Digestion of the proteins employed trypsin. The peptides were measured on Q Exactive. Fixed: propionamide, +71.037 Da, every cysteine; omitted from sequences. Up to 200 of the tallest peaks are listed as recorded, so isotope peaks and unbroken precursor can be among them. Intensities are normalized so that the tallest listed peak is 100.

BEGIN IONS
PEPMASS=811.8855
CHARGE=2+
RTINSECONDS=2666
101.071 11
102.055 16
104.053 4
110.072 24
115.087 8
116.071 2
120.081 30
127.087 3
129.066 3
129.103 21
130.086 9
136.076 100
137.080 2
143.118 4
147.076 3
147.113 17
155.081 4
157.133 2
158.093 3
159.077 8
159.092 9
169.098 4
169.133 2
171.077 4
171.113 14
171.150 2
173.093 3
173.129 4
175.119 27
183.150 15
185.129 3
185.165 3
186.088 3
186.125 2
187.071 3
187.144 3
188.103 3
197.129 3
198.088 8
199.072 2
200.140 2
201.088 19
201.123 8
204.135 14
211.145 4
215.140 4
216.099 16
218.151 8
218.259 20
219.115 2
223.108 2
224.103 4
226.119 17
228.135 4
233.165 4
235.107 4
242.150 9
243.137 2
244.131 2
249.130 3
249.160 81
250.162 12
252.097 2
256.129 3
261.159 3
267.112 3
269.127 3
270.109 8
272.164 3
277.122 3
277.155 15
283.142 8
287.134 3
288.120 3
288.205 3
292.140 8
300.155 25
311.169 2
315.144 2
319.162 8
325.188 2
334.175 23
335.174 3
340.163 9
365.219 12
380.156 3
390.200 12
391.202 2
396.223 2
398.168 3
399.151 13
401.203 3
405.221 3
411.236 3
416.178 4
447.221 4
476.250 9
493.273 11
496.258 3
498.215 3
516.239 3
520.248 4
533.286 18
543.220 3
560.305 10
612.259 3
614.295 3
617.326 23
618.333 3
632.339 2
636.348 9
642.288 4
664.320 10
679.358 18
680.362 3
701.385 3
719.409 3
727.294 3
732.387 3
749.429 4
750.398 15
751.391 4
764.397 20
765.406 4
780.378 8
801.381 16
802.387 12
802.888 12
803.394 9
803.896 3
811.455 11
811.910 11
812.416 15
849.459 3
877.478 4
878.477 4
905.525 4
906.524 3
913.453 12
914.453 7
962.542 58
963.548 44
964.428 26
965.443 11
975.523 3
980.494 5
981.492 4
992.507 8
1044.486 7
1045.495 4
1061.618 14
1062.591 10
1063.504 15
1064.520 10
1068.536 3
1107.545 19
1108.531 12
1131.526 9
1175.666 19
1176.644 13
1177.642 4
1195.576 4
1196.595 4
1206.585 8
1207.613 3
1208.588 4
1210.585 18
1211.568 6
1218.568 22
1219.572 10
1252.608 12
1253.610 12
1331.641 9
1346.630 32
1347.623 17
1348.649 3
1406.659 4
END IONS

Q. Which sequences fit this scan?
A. YIGASSMYAWQFAK (0.99)

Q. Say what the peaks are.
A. 147.11: y1 | 218.15: y2 | 365.22: y3 | 493.27: y4 | 679.36: y5 | 750.40: y6 | 913.45: y7 | 1044.49: y8 | 1131.53: y9 | 1218.57: y10 | 1346.63: y12 | 277.16: b2 | 334.18: b3 | 405.22: b4 | 129.10: y1-H2O | 130.09: y1-NH3 | 200.14: y2-H2O | 201.12: y2-NH3 | 476.25: y4-NH3 | 249.16: a2 | 198.09: int(GAS-H2O) | 216.10: int(GAS) | 242.15: int(IGA) | 101.07: Imm-Q | 104.05: Imm-M | 120.08: Imm-F | 136.08: Imm-Y | 159.09: Imm-W | 137.08: Imm-Y isotope | 250.16: a2 isotope | 680.36: y5 isotope | 914.45: y7 isotope | 1045.50: y8 isotope | 1219.57: y10 isotope | 1347.62: y12 isotope

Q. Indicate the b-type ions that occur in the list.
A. b2, b3 and b4.

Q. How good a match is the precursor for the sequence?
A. The theoretical m/z is 811.8872, which gives an error of -2.1 ppm.

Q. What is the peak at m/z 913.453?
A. m/z 913.453 = y7; the last 7 residues (YAWQFAK), charge 1+.

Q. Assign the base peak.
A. The ion observed at m/z 136.076 is Imm-Y. It represents the immonium ion of tyrosine.